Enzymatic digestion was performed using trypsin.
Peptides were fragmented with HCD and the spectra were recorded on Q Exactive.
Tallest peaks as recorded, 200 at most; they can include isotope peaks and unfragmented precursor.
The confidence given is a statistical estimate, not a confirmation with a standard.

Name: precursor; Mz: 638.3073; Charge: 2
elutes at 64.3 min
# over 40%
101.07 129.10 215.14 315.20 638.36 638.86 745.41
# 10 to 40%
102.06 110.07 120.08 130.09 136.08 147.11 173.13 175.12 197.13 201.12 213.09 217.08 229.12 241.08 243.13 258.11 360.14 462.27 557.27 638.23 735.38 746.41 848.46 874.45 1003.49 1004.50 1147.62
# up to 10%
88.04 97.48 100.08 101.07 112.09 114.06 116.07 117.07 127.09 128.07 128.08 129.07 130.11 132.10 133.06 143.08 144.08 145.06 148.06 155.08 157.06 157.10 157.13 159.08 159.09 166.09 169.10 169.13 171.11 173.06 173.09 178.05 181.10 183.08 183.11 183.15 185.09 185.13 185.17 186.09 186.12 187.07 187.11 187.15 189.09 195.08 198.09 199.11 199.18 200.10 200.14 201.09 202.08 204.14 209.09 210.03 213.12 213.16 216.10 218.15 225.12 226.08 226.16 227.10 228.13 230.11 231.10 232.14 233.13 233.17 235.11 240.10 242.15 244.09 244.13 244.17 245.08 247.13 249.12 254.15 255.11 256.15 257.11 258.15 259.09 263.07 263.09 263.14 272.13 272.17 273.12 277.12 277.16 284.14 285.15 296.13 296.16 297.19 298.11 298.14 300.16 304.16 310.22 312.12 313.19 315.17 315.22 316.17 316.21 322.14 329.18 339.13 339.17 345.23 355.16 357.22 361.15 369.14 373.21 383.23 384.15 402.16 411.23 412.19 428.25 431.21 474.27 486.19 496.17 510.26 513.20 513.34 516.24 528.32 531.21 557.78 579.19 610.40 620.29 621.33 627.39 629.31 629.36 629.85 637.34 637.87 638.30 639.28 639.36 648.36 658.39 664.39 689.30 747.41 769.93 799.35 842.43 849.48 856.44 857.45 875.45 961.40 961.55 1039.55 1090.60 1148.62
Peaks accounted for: 147.11 y1 +K | 218.15 y2 +A | 315.20 y3 +P | 462.27 y4 +F | 648.36 y5 +W | 745.41 y6 +P | 373.21 y6++ | 874.45 y7 +E | 1003.49 y8 +E | 145.06 b2 +GS | 273.12 b3 +Q | 402.16 b4 +E | 531.21 b5 +E | 961.40 b8 +PWF | 129.10 y1-H2O | 130.09 y1-NH3 | 200.14 y2-H2O | 201.12 y2-NH3 | 297.19 y3-H2O | 316.17 y5-NH3++ | 856.44 y7-H2O | 557.27 y9-H2O++ | 255.11 b3-H2O | 384.15 b4-H2O | 513.20 b5-H2O | 117.07 a2 | 629.31 precursor-H2O++ | 431.21 int PWF | 101.07 Q immonium | 102.06 E immonium | 120.08 F immonium | 159.09 W immonium | 130.11 y1-H2O 13C | 316.21 y3 13C | 557.78 y9-H2O++ 13C | 746.41 y6 13C | 747.41 y6 13C2 | 857.45 y7-H2O 13C | 875.45 y7 13C | 1004.50 y8 13C
Possible sequences:
#1 GSQEEPWFPAK	very high, 99%
Modifications: none
Formula: C59H82N14O18
Calculated mass: 1274.5932 Da
Share of listed intensity explained: 37%
Neutral mass: 1274.600 Da
Termini: one end was not made by the enzyme